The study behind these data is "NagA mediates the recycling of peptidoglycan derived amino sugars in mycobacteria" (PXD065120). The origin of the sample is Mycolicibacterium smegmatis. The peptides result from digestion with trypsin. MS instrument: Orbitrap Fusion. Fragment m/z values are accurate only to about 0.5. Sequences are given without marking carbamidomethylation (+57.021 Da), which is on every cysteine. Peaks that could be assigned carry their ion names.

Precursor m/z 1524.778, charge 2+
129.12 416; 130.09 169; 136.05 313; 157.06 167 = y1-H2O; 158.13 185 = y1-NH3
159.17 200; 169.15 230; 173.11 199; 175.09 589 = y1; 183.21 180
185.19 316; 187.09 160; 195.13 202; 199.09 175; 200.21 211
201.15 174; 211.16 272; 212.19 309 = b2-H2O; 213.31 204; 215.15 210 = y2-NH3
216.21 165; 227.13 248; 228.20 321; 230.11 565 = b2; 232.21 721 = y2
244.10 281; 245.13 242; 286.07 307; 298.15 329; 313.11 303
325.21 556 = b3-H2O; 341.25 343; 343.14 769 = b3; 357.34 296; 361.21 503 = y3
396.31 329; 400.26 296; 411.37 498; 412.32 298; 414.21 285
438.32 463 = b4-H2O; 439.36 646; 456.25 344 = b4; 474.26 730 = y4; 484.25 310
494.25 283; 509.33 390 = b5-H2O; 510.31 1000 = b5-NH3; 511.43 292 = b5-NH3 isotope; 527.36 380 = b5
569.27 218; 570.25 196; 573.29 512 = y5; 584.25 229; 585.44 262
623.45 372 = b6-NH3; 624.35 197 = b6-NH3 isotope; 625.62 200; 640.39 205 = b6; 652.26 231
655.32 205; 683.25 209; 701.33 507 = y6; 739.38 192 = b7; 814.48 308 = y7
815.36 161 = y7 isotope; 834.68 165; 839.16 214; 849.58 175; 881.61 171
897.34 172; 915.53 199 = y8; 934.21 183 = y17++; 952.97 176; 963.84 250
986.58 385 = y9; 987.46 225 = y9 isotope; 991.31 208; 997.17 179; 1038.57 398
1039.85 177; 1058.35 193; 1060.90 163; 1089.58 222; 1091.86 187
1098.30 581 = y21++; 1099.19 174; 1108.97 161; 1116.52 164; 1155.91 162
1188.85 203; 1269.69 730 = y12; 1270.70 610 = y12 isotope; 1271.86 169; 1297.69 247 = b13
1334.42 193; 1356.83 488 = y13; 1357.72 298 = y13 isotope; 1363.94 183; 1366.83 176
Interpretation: QTLIALVDGTGLDEHESPGEATLQVIEGR [high, 99%]
Modifications: none
Elemental formula: C130H214N36O48
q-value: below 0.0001
Residues the ladder does not order: Q1-T2, G9-L12, E14-E16, P18-E20